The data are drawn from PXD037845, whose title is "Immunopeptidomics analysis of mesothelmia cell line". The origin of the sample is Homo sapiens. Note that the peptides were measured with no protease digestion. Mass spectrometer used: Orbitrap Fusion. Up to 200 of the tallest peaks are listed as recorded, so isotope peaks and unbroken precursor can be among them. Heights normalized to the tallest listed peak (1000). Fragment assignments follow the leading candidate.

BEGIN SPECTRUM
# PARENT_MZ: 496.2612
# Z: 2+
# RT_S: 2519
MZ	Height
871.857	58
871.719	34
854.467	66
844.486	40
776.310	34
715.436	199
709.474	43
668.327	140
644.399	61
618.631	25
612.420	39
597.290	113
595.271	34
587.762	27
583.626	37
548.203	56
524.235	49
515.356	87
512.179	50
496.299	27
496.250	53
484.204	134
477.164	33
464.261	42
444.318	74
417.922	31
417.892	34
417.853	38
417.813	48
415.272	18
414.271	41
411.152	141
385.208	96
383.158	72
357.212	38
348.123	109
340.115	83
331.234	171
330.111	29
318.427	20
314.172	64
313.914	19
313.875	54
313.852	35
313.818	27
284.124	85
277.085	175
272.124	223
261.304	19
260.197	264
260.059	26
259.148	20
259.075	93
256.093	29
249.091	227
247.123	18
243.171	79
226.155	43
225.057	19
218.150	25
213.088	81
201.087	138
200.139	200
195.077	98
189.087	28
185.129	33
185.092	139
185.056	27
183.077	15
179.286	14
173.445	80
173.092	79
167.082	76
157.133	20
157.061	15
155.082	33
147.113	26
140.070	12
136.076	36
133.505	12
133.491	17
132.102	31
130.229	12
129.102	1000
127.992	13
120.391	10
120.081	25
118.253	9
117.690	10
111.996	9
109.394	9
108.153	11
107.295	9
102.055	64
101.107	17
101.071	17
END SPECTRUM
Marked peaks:
* 101.11 = immonium K
* 102.06 = immonium E
* 132.10 = y1
* 213.09 = b2-CH4SO
* 243.17 = y2-NH3
* 249.09 = a2
* 259.08 = b2-H2O
* 260.20 = y2
* 272.12 = internal AEA
* 277.09 = b2
* 284.12 = b3-CH4SO
* 314.17 = internal EAL
* 330.11 = b3-H2O
* 331.23 = y3
* 348.12 = b3
* 385.21 = internal AEAL
* 444.32 = y4
* 464.26 = prec-CH4SO 2+
* 477.16 = b4
* 484.20 = b5-CH4SO
* 515.36 = y5
* 548.20 = b5
* 597.29 = b6-CH4SO
* 644.40 = y6
* 668.33 = b7-CH4SO
* 715.44 = y7
* 844.49 = y8
First choice: M[Oxidation]EAEALAKL
Confidence: secure
PTMs: oxidation on M1
Chemical formula: C42H74N10O15S
Calculated monoisotopic mass: 990.5056 Da
Error: +2.3 ppm
Matched intensity: 43%
Cleavages seen: 8 of 8
Protein match: Phosphatidylinositol 4-phosphate 3-kinase C2 domain-containing subunit alpha (PIK3C2A, O00443)
Protein positions: 34-42
Order not fixed by the main ion series: none